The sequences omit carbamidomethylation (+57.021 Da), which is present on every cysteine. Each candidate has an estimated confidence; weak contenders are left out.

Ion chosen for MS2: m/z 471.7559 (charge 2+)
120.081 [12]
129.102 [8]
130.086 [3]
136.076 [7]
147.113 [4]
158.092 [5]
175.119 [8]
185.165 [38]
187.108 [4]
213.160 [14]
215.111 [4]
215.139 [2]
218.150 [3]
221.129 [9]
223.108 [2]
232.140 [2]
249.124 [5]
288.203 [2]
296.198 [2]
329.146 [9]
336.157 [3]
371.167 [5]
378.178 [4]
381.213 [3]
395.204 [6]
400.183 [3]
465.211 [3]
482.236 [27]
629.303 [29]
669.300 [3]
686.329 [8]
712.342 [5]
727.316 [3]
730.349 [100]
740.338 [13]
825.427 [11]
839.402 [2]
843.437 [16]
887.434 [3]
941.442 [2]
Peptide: VLTFSYGR
Conf.: very high, 99%
Runners-up: none found
Mods: none
Elemental formula: C44H67N11O12
Bond coverage: 7 of 7
Termini: one end was not made by the enzyme
Residues whose order the peaks leave open: none
Peak annotations: 175.119 = y1 +R, 232.140 = y2 +G, 395.204 = y3 +Y, 482.236 = y4 +S, 629.303 = y5 +F, 730.349 = y6 +T, 843.437 = y7 +L, 213.160 = b2 +VL, 158.092 = y1-NH3, 215.111 = y2-NH3, 378.178 = y3-NH3, 465.211 = y4-NH3, 712.342 = y6-H2O, 825.427 = y7-H2O, 296.198 = b3-H2O, 185.165 = a2, 215.139 = internal LT, 221.129 = internal TF-CO, 249.124 = internal TF, 336.157 = internal TFS, 120.081 = F immonium, 136.076 = Y immonium

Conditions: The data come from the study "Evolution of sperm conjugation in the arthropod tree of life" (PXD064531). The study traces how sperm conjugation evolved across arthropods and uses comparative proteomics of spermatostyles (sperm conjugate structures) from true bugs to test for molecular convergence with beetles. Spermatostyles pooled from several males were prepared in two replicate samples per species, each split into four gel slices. Digestion was done with trypsin. The instrument in this experiment was Orbitrap Fusion Lumos.